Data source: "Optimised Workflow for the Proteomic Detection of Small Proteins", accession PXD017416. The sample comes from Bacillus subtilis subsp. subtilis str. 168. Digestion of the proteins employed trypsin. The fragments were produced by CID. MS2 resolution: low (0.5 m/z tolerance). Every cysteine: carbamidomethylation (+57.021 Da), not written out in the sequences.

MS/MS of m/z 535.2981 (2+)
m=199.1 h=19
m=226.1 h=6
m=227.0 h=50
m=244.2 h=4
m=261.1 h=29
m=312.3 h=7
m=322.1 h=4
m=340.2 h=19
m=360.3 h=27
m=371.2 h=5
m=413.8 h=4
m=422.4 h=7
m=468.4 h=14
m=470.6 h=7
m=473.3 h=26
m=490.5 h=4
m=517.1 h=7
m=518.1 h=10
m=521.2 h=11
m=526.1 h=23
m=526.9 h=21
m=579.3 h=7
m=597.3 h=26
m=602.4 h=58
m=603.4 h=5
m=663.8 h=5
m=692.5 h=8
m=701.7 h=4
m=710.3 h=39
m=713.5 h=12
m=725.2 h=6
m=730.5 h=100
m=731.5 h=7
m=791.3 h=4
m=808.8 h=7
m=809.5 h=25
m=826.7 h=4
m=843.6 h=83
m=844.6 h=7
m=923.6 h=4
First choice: [Delta:H(2)C(2)]-EALQELVNK [0.90]
Modified residues: an acetaldehyde adduct on the N-terminus
Precursor error: +0.1 ppm
Intensity explained: 80%
Bond coverage: 7 of 8
Order not shown by the fragments: E1-A2
Fragment matches:
m=199.1 h=19 (a2)
m=226.1 h=6 (unknown)
m=227.0 h=50 (b2)
m=244.2 h=4 (y2-NH3)
m=261.1 h=29 (y2)
m=312.3 h=7 (a3)
m=322.1 h=4 (b3-H2O)
m=340.2 h=19 (b3)
m=360.3 h=27 (y3)
m=371.2 h=5 (unknown)
m=413.8 h=4 (unknown)
m=422.4 h=7 (y7++)
m=468.4 h=14 (b4)
m=470.6 h=7 (unknown)
m=473.3 h=26 (y4)
m=490.5 h=4 (unknown)
m=517.1 h=7 (unknown)
m=518.1 h=10 (unknown)
m=521.2 h=11 (unknown)
m=526.1 h=23 (unknown)
m=526.9 h=21 (unknown)
m=579.3 h=7 (b5-H2O)
m=597.3 h=26 (b5)
m=602.4 h=58 (y5)
m=603.4 h=5 (y5 13C)
m=663.8 h=5 (unknown)
m=692.5 h=8 (b6-H2O)
m=701.7 h=4 (unknown)
m=710.3 h=39 (b6)
m=713.5 h=12 (unknown)
m=725.2 h=6 (unknown)
m=730.5 h=100 (y6)
m=731.5 h=7 (y6 13C)
m=791.3 h=4 (unknown)
m=808.8 h=7 (unknown)
m=809.5 h=25 (b7)
m=826.7 h=4 (unknown)
m=843.6 h=83 (y7)
m=844.6 h=7 (y7 13C)
m=923.6 h=4 (b8)